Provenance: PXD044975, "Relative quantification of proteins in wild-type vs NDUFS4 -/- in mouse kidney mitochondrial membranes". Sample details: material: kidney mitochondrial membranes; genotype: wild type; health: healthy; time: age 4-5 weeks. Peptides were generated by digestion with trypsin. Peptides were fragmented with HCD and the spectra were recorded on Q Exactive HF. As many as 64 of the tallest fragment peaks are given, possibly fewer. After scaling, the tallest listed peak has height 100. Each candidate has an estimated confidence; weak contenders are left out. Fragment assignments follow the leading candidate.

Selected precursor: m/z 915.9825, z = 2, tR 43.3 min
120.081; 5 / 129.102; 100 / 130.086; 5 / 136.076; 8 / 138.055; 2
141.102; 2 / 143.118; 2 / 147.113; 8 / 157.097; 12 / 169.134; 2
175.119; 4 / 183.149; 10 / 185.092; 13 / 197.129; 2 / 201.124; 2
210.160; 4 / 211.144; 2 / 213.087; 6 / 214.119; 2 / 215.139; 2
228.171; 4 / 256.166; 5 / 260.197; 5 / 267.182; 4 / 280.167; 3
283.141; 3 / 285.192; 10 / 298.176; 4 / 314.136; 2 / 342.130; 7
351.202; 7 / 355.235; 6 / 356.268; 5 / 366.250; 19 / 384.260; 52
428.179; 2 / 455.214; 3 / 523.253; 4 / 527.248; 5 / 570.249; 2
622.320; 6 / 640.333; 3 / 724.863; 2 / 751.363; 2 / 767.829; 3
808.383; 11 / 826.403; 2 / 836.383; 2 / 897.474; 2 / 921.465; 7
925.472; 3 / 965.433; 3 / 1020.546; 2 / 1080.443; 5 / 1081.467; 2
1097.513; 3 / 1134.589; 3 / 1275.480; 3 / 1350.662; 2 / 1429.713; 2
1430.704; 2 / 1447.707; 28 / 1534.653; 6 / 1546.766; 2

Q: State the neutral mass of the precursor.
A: Applying (m/z − 1.00728) × 2 yields 1829.950 Da.

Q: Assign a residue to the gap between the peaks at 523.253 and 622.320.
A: Between the peaks lies a gap of 99.067, matching valine (V), for which the residue mass is 99.068.

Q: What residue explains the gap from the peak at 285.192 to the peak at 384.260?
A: The interval measures 99.068 and matches valine (V), residue mass 99.068.

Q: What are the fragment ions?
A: [(120.081, "F immonium"), (129.102, "a2"), (130.086, "y1-NH3"), (147.113, "y1"), (157.097, "b2"), (169.134, "int(VP-CO)"), (185.092, "int(PS)"), (197.129, "int(VP)"), (214.119, "int(NV)"), (228.171, "int(VK)"), (267.182, "b3-H2O"), (285.192, "b3"), (314.136, "int(PSE)"), (351.202, "y3"), (356.268, "a4"), (366.250, "b4-H2O"), (384.260, "b4"), (428.179, "int(PSEN)"), (523.253, "y5"), (527.248, "int(PSENV)"), (622.320, "y6"), (640.333, "int(PSENVL)"), (751.363, "y7"), (808.383, "y8"), (921.465, "y9"), (1134.589, "y11"), (1350.662, "y13"), (1447.707, "y14"), (1546.766, "y15")]

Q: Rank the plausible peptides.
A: GVKVPSENVLGEVGDGFK
ID confidence: near certain

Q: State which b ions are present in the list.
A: b2, b3 and b4.